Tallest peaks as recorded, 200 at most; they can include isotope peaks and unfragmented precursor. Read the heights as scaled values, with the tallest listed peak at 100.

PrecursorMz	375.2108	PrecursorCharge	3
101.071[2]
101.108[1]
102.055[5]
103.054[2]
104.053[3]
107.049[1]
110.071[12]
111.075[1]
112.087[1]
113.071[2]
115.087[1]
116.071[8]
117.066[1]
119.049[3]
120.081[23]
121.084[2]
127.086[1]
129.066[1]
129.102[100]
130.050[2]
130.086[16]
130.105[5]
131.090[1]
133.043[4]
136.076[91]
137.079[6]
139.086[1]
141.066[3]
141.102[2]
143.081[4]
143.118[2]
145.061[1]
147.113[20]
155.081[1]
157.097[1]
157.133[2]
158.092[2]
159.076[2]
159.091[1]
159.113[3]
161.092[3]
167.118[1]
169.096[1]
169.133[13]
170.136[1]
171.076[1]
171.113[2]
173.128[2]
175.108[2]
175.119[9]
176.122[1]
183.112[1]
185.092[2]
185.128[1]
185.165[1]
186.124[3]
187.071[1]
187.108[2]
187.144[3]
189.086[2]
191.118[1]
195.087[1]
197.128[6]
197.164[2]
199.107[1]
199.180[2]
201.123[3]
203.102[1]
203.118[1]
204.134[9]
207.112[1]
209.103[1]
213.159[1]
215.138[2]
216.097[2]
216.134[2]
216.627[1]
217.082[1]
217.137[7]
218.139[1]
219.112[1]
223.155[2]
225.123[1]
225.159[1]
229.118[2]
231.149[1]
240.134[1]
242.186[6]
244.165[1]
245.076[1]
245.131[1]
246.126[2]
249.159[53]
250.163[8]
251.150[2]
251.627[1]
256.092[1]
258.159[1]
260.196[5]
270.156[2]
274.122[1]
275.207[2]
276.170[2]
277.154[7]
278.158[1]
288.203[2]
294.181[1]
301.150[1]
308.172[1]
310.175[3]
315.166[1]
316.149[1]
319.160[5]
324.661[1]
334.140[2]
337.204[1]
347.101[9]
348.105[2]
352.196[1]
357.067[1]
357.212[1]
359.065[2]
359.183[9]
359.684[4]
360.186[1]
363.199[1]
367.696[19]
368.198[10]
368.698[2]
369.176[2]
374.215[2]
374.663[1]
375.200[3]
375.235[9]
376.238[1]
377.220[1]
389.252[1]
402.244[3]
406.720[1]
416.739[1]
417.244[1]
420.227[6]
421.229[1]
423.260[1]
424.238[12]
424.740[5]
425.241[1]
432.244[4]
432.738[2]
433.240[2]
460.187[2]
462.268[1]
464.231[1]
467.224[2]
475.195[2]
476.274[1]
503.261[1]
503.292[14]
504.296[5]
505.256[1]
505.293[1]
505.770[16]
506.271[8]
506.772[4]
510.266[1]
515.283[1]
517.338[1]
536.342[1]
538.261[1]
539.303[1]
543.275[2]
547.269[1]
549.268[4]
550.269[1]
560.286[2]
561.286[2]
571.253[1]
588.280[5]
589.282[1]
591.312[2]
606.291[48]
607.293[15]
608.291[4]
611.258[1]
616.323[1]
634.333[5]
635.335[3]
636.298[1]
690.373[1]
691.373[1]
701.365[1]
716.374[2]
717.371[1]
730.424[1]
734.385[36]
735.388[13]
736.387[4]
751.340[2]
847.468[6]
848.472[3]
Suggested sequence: IYLKGEC[+57.0215]LK
Estimated confidence: near certain
Other candidates: n/a
Modifications: carbamidomethylation on C7 | Elemental formula: C51H86N12O14S | Calculated monoisotopic mass: 1122.6107 Da | Protein match: Nucleosome-remodeling factor subunit BPTF (BPTF, Q12830) | Location: 1542-1550 | Species: Homo sapiens | Observed mass: 1122.611 Da
Peak assignments:
101.108 immonium K
102.055 immonium E
129.102 y1-H2O
130.086 y1-NH3
130.105 y1-H2O 13C
131.090 y1-NH3 13C
133.043 immonium C(cam)
136.076 immonium Y
137.079 immonium Y 13C
147.113 y1
159.076 internal GE-CO
186.124 internal KG
187.071 internal GE
242.186 y2-H2O
246.126 internal C[+57.0215]L-CO
249.159 a2
250.163 a2 13C
260.196 y2
274.122 internal C[+57.0215]L
277.154 b2
278.158 b2 13C
315.166 internal KGE
347.101 internal GEC[+57.0215]
348.105 internal GEC[+57.0215] 13C
359.183 y6-NH3^2
359.684 y6-NH3^2 13C
360.186 y6-NH3^2 13C2
367.696 y6^2
368.198 y6^2 13C
368.698 y6^2 13C2
420.227 y3
421.229 y3 13C
424.238 y7^2
424.740 y7^2 13C
425.241 y7^2 13C2
460.187 internal GEC[+57.0215]L
462.268 internal YLKG
475.195 internal KGEC[+57.0215]
505.770 y8^2
506.271 y8^2 13C
506.772 y8^2 13C2
549.268 y4
550.269 y4 13C
588.280 y5-H2O
589.282 y5-H2O 13C
606.291 y5
607.293 y5 13C
608.291 y5 13C2
716.374 y6-H2O
717.371 y6-H2O 13C
734.385 y6
735.388 y6 13C
736.387 y6 13C2
847.468 y7
848.472 y7 13C

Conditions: The analysed material came from Homo sapiens. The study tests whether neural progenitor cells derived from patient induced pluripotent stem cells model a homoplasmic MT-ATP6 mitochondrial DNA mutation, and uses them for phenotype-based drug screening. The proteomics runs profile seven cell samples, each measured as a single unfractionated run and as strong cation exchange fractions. The sample: method: strong cation exchange fractionation; extract: strong cation exchange peptide fraction; fraction: SCX fraction X. The digesting enzyme was trypsin. The fragments were produced by HCD.